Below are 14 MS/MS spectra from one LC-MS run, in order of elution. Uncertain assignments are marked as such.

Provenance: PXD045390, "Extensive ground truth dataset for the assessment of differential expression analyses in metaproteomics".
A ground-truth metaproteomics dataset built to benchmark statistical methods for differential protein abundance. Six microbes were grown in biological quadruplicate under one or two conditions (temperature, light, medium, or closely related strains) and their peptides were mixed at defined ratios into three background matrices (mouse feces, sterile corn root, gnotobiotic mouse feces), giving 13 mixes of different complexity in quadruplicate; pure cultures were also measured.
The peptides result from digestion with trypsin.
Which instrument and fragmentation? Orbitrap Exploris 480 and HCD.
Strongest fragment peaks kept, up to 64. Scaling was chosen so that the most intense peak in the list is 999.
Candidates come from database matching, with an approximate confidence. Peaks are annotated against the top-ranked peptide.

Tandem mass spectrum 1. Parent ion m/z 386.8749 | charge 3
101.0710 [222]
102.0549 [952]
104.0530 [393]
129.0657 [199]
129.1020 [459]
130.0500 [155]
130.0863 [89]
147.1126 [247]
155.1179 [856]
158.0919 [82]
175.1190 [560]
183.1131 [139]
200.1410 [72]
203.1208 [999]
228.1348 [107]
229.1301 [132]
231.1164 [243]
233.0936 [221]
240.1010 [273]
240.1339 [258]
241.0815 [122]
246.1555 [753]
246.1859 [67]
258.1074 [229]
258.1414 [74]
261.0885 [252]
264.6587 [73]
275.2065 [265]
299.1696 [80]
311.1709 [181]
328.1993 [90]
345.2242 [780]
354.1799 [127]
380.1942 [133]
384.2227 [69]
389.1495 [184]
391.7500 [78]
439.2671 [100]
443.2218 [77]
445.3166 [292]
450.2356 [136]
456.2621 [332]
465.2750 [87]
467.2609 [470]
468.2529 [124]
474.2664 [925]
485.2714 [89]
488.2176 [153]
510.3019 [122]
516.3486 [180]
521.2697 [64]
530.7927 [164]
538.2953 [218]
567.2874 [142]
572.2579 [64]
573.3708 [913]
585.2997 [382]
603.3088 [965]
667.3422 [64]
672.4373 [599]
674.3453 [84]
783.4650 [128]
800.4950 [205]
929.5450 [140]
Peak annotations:
- 175.1190: y1
- 246.1555: y2
- 345.2242: y3
- 474.2664: y4
- 603.3088: y5
- 674.3453: y6
- 258.1414: b2
- 485.2714: b4
- 158.0919: y1-NH3
- 229.1301: y2-NH3
- 328.1993: y3-NH3
- 585.2997: y5-H2O
- 240.1339: b2-H2O
- 354.1799: b3-H2O
- 467.2609: b4-H2O
- 538.2953: b5-H2O
- 667.3422: b6-H2O
- 102.0549: a1
- 200.1410: int(NL-CO)
- 228.1348: int(NL)
- 299.1696: int(NLA)
Ranking: {"EKNLAEEVAR": "99%"}
Chemical formula: C48H83N15O18; Calculated monoisotopic mass: 1157.6041 Da; Order taken from the database: E1-K2, N3-L4
Likely co-fragmented peptide: VMEQVGAGIKK (3+, m/z 387.22): y1 147.1126, b2 231.1164, y2 275.2065, b4 488.2176, y5 516.3486, y6 573.3708, y7 672.4373, y8 800.4950, y9 929.5450

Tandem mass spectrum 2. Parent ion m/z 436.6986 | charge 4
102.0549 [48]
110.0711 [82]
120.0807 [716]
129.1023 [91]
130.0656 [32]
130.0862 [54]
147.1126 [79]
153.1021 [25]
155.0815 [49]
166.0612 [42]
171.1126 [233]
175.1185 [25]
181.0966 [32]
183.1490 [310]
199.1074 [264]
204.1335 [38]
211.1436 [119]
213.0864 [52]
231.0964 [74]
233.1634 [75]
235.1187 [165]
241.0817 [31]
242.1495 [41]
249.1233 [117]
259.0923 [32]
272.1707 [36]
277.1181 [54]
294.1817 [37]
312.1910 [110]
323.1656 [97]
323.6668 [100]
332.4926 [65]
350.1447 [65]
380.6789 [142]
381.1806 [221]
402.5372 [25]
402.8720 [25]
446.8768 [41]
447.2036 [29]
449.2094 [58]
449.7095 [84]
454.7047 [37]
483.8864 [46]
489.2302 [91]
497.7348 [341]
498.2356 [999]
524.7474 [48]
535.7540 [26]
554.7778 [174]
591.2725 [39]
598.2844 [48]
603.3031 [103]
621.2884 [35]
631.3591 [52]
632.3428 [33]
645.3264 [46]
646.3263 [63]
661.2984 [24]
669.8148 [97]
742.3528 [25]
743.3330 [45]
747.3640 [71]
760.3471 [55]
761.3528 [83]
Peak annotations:
- 147.1126: y1
- 621.2884: y10++
- 669.8148: y11++
- 446.8768: y11+++
- 277.1181: b2
- 129.1023: y1-H2O
- 130.0862: y1-NH3
- 661.2984: y11-NH3++
- 249.1233: a2
- 102.0549: imm E
- 110.0711: imm H
- 120.0807: imm F
Ranking: {"FEEPDQHDREGWAK": "90%"}
Chemical formula: C76H106N22O26; Calculated monoisotopic mass: 1742.7649 Da; Order taken from the database: F1-E2, D5-A13

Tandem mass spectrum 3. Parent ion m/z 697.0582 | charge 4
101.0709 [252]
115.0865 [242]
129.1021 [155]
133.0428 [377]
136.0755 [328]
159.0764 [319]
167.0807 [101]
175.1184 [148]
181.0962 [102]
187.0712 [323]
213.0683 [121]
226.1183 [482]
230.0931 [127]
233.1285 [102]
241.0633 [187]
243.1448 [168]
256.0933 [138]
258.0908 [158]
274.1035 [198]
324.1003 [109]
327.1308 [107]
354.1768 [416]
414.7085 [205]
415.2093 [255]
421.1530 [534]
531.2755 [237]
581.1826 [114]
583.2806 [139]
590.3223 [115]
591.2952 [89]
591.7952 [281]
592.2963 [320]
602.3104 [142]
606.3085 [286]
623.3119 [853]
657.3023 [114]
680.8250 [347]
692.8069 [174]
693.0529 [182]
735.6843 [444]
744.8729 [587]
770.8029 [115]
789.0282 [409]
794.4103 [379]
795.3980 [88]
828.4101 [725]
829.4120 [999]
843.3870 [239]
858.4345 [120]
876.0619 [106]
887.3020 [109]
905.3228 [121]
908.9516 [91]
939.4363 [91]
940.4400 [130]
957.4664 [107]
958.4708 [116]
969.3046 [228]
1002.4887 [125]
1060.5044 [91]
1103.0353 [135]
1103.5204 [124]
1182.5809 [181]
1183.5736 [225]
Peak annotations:
- 175.1184: y1
- 590.3223: y5
- 1002.4887: y9
- 623.3119: y11++
- 680.8250: y12++
- 744.8729: y13++
- 794.4103: y14++
- 858.4345: y15++
- 908.9516: y16++
- 606.3085: y16+++
- 735.6843: y20+++
- 789.0282: y21+++
- 843.3870: y22+++
- 258.0908: b2
- 421.1530: b3
- 581.1826: b4
- 969.3046: b8
- 770.8029: b13++
- 957.4664: y17-H2O++
- 133.0428: a1
- 230.0931: a2
- 692.8069: p-NH3++++
- 256.0933: int(GSE-H2O)
- 274.1035: int(GSE)
- 324.1003: int(YC(+57.02))
- 101.0709: imm Q
- 136.0755: imm Y
- 693.0529: p-NH3++++ isotope
Ranking: {"C(+57.02)PYC(+57.02)GSEDTQVKDSRPAEDNTSIR": "99%"}
Chemical formula: C111H177N35O45S2; Calculated monoisotopic mass: 2784.2079 Da; Protein's organism: Rhizobium leguminosarum; Order taken from the database: C1-P2, G5-D8, S14-R15, P16-D19, N20-I23

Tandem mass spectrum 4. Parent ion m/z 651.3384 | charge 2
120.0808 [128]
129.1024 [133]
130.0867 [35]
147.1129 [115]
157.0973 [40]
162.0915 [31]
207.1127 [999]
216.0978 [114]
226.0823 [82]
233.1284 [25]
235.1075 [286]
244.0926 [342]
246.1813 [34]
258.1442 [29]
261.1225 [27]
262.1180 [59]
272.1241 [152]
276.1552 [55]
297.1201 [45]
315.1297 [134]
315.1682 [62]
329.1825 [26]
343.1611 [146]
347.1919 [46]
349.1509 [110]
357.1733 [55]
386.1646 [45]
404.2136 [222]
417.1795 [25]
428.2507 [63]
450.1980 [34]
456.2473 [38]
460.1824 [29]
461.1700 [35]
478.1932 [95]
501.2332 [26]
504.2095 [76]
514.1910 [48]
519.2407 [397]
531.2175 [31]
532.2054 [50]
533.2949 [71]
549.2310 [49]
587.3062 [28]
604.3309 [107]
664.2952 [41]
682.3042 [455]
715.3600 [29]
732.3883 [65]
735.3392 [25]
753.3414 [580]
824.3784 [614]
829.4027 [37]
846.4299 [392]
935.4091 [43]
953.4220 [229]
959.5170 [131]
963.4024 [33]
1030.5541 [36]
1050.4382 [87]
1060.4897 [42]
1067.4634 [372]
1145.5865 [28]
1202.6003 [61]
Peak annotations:
- 147.1129: y1
- 246.1813: y2
- 533.2949: y5
- 604.3309: y6
- 732.3883: y7
- 846.4299: y8
- 959.5170: y9
- 1030.5541: y10
- 1145.5865: y11
- 1202.6003: y12
- 157.0973: b2
- 272.1241: b3
- 343.1611: b4
- 456.2473: b5
- 130.0867: y1-NH3
- 587.3062: y6-NH3
- 715.3600: y7-NH3
- 829.4027: y8-NH3
- 129.1024: a2
- 315.1682: a4
- 428.2507: a5
- 244.0926: int(GDA)
Ranking: {"VGDAINQAGTEVK": "99%"}
Chemical formula: C54H92N16O21; Calculated monoisotopic mass: 1300.6623 Da; Order taken from the database: G9-E11

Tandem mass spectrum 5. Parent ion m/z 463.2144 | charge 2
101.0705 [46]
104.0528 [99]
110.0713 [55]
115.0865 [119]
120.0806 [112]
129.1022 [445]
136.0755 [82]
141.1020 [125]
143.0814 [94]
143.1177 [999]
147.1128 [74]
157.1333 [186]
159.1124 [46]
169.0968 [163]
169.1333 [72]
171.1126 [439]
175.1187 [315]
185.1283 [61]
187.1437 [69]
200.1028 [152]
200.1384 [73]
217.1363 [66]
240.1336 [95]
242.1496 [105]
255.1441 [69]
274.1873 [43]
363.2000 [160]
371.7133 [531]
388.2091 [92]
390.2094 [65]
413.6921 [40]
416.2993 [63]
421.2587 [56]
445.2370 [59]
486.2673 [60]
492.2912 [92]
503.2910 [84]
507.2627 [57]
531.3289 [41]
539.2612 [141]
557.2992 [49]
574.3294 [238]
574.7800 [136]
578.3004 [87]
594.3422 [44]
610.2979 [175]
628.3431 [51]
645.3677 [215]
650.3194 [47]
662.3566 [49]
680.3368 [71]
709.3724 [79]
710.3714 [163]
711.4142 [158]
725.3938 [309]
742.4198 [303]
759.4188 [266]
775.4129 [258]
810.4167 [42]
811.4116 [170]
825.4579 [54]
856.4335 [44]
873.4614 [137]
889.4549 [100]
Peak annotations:
- 175.1187: y1
- 274.1873: y2
- 421.2587: y3
- 492.2912: y4
- 104.0528: imm M
- 120.0806: imm F
Ranking: {"DGNM(+15.99)AFVR": "90%"}
Chemical formula: C38H60N12O13S; Calculated monoisotopic mass: 924.4124 Da; Order taken from the database: D1-M4
Likely co-fragmented peptide: AVAAGMNPM(+15.99)DLKR (3+, m/z 463.90): b2 171.1126, b3 242.1496, y3 416.2993, y4 531.3289, y6 775.4129, y7 889.4549

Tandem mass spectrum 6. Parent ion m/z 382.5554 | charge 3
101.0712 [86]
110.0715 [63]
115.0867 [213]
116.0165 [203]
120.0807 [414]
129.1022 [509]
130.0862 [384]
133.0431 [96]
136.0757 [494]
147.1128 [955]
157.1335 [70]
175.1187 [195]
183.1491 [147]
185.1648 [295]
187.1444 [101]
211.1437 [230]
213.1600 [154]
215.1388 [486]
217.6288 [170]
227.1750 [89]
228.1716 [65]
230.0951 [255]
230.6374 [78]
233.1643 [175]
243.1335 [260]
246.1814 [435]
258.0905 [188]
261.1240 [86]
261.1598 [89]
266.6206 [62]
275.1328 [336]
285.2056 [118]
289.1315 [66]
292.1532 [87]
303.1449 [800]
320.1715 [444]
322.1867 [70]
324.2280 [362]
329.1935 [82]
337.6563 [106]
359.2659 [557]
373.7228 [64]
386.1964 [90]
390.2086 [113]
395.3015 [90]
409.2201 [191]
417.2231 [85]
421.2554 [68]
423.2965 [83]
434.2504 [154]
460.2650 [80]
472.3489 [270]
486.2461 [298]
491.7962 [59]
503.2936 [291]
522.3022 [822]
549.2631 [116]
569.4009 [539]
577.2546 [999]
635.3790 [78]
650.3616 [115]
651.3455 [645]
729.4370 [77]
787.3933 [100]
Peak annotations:
- 147.1128: y1
- 246.1814: y2
- 359.2659: y3
- 472.3489: y4
- 569.4009: y5
- 285.2056: y5++
- 729.4370: y6
- 491.7962: y8++
- 320.1715: b2
- 417.2231: b3
- 577.2546: b4
- 289.1315: b4++
- 337.6563: b5++
- 787.3933: b6
- 129.1022: y1-H2O
- 130.0862: y1-NH3
- 228.1716: y2-H2O
- 303.1449: b2-NH3
- 549.2631: a4
- 183.1491: int(PL-CO)
- 185.1648: int(LV-CO)
- 211.1437: int(PL)
- 213.1600: int(LV)
- 227.1750: int(LL)
- 230.0951: int(PC(+57.02)-CO)
- 258.0905: int(PC(+57.02))
- 324.2280: int(PLL)
- 423.2965: int(PLLV)
- 133.0431: imm C(cam)
- 136.0757: imm Y
Ranking: {"YRPC(+57.02)PLLVK": "99%"}
Chemical formula: C53H88N14O12S; Calculated monoisotopic mass: 1144.6427 Da; Order taken from the database: none

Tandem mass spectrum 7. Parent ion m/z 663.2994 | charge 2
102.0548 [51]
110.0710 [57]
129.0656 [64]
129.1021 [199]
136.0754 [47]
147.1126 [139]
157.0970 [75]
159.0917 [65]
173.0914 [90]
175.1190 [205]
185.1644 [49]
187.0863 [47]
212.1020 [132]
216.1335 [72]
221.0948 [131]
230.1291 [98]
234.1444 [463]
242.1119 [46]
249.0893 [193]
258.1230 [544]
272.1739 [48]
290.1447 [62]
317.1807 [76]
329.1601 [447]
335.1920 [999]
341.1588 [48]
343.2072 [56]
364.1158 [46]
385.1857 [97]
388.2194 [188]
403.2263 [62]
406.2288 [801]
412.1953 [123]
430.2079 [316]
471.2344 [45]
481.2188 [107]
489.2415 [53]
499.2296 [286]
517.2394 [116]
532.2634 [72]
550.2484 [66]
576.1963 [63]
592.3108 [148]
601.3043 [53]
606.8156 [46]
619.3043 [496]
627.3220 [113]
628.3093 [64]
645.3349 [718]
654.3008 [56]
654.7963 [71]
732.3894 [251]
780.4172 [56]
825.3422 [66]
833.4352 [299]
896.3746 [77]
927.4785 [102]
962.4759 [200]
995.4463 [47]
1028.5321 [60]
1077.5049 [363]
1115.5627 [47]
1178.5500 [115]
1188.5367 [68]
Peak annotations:
- 175.1190: y1
- 290.1447: y2
- 403.2263: y3
- 532.2634: y4
- 619.3043: y5
- 732.3894: y6
- 833.4352: y7
- 962.4759: y8
- 1077.5049: y9
- 1178.5500: y10
- 249.0893: b2
- 364.1158: b3
- 576.1963: b5-H2O
- 221.0948: a2
- 102.0548: imm E
Ranking: {"M(+15.99)TDETISEIDR": "99%"}
Chemical formula: C52H88N14O24S; Calculated monoisotopic mass: 1324.5817 Da; Order taken from the database: none

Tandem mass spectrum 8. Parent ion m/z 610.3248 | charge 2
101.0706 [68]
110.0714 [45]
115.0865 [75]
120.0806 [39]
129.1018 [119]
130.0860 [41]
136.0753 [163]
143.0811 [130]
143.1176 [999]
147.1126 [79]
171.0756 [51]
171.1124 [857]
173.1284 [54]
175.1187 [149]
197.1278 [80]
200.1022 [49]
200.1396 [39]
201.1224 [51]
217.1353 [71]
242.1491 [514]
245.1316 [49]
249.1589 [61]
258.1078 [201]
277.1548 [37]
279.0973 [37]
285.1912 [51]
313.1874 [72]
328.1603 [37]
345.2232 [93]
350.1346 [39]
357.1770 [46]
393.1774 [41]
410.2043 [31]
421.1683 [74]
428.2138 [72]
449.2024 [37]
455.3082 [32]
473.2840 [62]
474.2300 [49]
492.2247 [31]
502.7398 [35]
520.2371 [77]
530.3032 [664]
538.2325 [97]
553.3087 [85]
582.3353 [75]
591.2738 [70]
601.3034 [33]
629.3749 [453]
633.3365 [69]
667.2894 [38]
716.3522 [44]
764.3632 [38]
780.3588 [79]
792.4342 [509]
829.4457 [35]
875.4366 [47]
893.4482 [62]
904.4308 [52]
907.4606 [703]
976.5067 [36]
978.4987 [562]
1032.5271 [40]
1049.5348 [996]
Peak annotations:
- 175.1187: y1
- 345.2232: y3
- 473.2840: y4
- 530.3032: y5
- 629.3749: y6
- 792.4342: y7
- 907.4606: y8
- 978.4987: y9
- 1049.5348: y10
- 171.1124: b2
- 242.1491: b3
- 313.1874: b4
- 428.2138: b5
- 591.2738: b6
- 410.2043: b5-H2O
- 143.1176: a2
- 285.1912: a4
- 115.0865: int(AA-CO)
- 143.0811: int(AA)
- 258.1078: int(AAD)
- 279.0973: int(DY)
- 350.1346: int(ADY)
- 357.1770: int(VAAD)
- 421.1683: int(AADY)
- 449.2024: int(ADYV)
- 101.0706: imm Q
- 136.0753: imm Y
Ranking: {"AVAADYVGQGIR": "99%"}
Chemical formula: C53H86N16O17; Calculated monoisotopic mass: 1218.6357 Da; Order taken from the database: A1-V2, G10-I11

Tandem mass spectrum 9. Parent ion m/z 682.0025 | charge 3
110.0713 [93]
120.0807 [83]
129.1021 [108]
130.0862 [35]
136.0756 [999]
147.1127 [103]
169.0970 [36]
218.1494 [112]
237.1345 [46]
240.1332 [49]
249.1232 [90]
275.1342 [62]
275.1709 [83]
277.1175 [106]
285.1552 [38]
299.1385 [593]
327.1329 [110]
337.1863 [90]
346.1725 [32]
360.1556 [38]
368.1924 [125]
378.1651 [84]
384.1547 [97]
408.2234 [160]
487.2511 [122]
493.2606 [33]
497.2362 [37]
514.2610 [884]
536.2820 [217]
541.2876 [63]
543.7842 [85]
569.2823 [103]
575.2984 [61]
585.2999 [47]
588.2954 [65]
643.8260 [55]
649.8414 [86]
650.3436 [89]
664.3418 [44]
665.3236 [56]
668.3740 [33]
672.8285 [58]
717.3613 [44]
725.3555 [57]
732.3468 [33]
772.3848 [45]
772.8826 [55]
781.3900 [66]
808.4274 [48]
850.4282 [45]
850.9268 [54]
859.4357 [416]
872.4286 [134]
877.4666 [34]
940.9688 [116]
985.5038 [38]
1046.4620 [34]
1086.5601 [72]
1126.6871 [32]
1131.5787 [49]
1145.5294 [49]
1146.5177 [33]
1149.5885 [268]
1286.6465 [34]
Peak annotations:
- 147.1127: y1
- 218.1494: y2
- 275.1709: y3
- 487.2511: y5
- 588.2954: y6
- 725.3555: y7
- 1149.5885: y11
- 575.2984: y11++
- 1286.6465: y12
- 643.8260: y12++
- 717.3613: y13++
- 781.3900: y14++
- 859.4357: y16++
- 940.9688: y17++
- 327.1329: b2
- 384.1547: b3
- 129.1021: y1-H2O
- 130.0862: y1-NH3
- 1131.5787: y11-H2O
- 772.3848: y14-H2O++
- 772.8826: y14-NH3++
- 850.4282: y16-H2O++
- 850.9268: y16-NH3++
- 299.1385: a2
- 237.1345: int(VH)
- 285.1552: int(GVQ)
- 110.0713: imm H
- 120.0807: imm F
- 136.0756: imm Y
Ranking: {"YYGVQFHPEVVHTPDGAK": "99%"}
Chemical formula: C95H134N24O27; Calculated monoisotopic mass: 2042.9850 Da; Order taken from the database: P8-V11, P14-D15

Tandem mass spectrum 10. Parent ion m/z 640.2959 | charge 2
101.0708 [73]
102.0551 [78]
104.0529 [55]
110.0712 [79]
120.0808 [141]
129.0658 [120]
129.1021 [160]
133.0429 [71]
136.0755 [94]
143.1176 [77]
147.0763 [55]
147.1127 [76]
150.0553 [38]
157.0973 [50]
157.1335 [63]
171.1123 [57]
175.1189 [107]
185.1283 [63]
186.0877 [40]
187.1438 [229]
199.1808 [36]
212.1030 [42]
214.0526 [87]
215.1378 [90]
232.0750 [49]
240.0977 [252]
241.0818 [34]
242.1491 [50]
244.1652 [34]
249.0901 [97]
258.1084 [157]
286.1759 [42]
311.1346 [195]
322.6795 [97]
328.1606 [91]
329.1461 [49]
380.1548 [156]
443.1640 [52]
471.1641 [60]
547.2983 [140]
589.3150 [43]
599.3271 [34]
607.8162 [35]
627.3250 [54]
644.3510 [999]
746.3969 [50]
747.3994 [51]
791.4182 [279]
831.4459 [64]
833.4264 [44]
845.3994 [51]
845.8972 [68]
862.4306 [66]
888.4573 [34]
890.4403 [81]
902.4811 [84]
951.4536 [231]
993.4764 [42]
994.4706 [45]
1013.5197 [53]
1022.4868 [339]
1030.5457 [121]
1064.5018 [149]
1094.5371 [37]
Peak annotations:
- 175.1189: y1
- 547.2983: y5
- 644.3510: y6
- 322.6795: y6++
- 791.4182: y7
- 951.4536: y8
- 1022.4868: y9
- 258.1084: b2
- 329.1461: b3
- 627.3250: y6-NH3
- 240.0977: b2-H2O
- 241.0818: b2-NH3
- 311.1346: b3-H2O
- 471.1641: b4-H2O
- 102.0551: a1
- 129.0658: int(GA)
- 232.0750: int(AC(+57.02))
- 101.0708: imm Q
- 120.0808: imm F
- 133.0429: imm C(cam)
Ranking: {"EQAC(+57.02)FPPGAFR": "99%"}
Chemical formula: C57H82N16O16S; Calculated monoisotopic mass: 1278.5815 Da; Order taken from the database: E1-Q2, P7-F10

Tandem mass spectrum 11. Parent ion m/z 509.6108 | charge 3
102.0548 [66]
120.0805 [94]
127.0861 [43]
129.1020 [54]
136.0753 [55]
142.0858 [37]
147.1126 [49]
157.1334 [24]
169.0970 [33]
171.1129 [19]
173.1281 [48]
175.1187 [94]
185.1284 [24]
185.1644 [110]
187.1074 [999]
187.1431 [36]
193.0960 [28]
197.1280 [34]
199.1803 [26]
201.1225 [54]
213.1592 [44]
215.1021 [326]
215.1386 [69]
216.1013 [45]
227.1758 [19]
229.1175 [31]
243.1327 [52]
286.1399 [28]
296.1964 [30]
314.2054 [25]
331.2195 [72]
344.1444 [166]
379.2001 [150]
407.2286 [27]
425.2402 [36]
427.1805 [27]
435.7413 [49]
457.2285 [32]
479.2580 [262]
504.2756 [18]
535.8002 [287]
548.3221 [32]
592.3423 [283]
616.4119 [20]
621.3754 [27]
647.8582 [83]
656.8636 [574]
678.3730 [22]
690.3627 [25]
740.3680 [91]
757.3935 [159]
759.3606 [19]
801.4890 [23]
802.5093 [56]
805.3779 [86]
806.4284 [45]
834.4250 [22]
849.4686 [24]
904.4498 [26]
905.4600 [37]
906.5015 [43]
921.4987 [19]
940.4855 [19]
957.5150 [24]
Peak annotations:
- 175.1187: y1
- 331.2195: y2
- 757.3935: y6
- 379.2001: y6++
- 435.7413: y7++
- 957.5150: y8
- 479.2580: y8++
- 535.8002: y9++
- 592.3423: y10++
- 656.8636: y11++
- 215.1021: b2
- 344.1444: b3
- 457.2285: b4
- 740.3680: y6-NH3
- 940.4855: y8-NH3
- 647.8582: y11-H2O++
- 849.4686: b8-H2O
- 187.1074: a2
- 173.1281: int(LS-CO)
- 199.1803: int(LL-CO)
- 201.1225: int(LS)
- 215.1386: int(EL-CO)
- 227.1758: int(LL)
- 229.1175: int(VE)
- 243.1327: int(EL)
- 296.1964: int(LLS-H2O)
- 314.2054: int(LLS)
- 427.1805: int(PEAE)
- 102.0548: imm E
Ranking: {"DVELLSIPEAERR": "65%", "DVELLSLPEAERR": "30%"}
Leucine and isoleucine cannot be told apart here.

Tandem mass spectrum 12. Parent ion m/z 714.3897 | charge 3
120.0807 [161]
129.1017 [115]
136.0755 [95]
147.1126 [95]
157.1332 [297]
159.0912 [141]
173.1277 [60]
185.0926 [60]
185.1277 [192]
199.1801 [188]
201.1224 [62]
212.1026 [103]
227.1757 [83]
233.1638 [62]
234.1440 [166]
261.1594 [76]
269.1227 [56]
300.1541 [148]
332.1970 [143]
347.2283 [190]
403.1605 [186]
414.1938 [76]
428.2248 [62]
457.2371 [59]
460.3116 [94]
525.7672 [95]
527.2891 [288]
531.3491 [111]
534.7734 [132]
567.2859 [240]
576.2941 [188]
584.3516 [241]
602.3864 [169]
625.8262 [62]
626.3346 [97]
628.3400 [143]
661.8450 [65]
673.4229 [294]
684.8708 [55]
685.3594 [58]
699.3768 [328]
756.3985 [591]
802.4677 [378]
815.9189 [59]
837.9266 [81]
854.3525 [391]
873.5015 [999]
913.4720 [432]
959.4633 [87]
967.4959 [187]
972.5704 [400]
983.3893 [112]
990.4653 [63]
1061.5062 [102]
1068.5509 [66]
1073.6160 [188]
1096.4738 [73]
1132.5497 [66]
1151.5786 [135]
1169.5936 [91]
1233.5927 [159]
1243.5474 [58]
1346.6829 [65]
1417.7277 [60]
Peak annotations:
- 147.1126: y1
- 234.1440: y2
- 347.2283: y3
- 460.3116: y4
- 531.3491: y5
- 602.3864: y6
- 673.4229: y7
- 802.4677: y8
- 873.5015: y9
- 972.5704: y10
- 1073.6160: y11
- 428.2248: b4
- 527.2891: b5
- 628.3400: b6
- 699.3768: b7
- 756.3985: b8
- 967.4959: b10
- 1068.5509: b11
- 534.7734: b11++
- 1169.5936: b12
- 129.1017: y1-H2O
- 684.8708: y14-NH3++
- 525.7672: b11-H2O++
- 1151.5786: b12-H2O
- 576.2941: b12-H2O++
- 625.8262: b13-H2O++
- 157.1332: int(AI-CO)
- 173.1277: int(VT-CO)
- 185.1277: int(AI)
- 201.1224: int(VT)
- 212.1026: int(PN)
- 269.1227: int(GPN)
- 300.1541: int(VAE)
Ranking: {"GRDVVTAGPNTTVAEAAAILSK": "99%"}
Chemical formula: C91H157N27O32; Calculated monoisotopic mass: 2140.1488 Da; Protein's organism: Rhizobium johnstonii; Order taken from the database: G1-V4, P9-N10
Likely co-fragmented peptide: ILNESGLAITAADDLDDAAKK (3+, m/z 715.38): b2 227.1757, y9 990.4653, y10 1061.5062, y11 1132.5497, y12 1233.5927, y13 1346.6829

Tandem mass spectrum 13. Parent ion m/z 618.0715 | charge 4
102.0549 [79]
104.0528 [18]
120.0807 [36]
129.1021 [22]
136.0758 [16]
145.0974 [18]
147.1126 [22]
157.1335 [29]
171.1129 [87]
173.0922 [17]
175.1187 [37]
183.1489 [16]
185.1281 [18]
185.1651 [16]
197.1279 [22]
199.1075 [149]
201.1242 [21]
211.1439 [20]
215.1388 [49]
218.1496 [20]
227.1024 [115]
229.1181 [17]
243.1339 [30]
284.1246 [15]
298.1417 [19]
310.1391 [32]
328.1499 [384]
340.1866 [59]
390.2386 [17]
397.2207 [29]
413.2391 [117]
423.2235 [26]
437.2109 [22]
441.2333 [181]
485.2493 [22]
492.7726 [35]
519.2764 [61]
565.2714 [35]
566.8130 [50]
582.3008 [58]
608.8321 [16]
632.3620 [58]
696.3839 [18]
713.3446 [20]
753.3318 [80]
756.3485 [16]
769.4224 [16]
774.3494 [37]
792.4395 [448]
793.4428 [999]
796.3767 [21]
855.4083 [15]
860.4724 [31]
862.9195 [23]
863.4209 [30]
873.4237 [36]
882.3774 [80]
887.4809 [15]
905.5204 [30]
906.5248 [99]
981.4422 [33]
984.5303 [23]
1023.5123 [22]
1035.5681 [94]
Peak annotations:
- 147.1126: y1
- 218.1496: y2
- 145.0974: y3++
- 390.2386: y4
- 519.2764: y5
- 632.3620: y6
- 860.4724: y8
- 185.1281: b2
- 485.2493: b4
- 582.3008: b5
- 713.3446: b13++
- 862.9195: b16++
- 129.1021: y1-H2O
- 201.1242: y2-NH3
- 157.1335: a2
- 102.0549: imm E
- 104.0528: imm M
- 136.0758: imm Y
- 863.4209: b16++ isotope
Ranking: {"ALYHPADMTKPAEIADLIETAAK": "60%", "AIYHPADMTKPAEIADLIETAAK": "30%"}
Leucine and isoleucine cannot be told apart here.
Likely co-fragmented peptide: TAETELEVVEGMQFDR (3+, m/z 618.62): b2 173.0922, y1 175.1187, y3 437.2109, y4 565.2714, y6 753.3318, b7 774.3494, b8 873.4237, y7 882.3774, y8 981.4422

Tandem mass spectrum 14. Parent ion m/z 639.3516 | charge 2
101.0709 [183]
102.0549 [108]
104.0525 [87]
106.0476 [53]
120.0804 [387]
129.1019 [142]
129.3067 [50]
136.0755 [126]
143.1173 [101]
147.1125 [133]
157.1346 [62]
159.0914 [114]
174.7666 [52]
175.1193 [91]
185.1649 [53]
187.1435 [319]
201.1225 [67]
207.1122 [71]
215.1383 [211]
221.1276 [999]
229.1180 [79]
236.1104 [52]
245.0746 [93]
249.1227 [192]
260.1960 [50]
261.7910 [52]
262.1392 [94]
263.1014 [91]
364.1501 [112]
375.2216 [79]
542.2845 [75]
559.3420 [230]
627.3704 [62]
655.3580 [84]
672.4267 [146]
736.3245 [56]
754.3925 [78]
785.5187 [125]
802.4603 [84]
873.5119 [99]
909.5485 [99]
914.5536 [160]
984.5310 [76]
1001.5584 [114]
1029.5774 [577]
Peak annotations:
- 147.1125: y1
- 262.1392: y2
- 375.2216: y3
- 559.3420: y5
- 672.4267: y6
- 785.5187: y7
- 914.5536: y8
- 1029.5774: y9
- 249.1227: b2
- 364.1501: b3
- 129.1019: y1-H2O
- 221.1276: a2
- 201.1225: int(LD-CO)
- 229.1180: int(LD)
- 245.0746: int(DE)
- 263.1014: int(FD)
- 102.0549: imm E
- 120.0804: imm F
Ranking: {"TFDELIALLDK": "99%"}
Chemical formula: C59H96N12O19; Calculated monoisotopic mass: 1276.6915 Da; Order taken from the database: T1-F2, A7-L8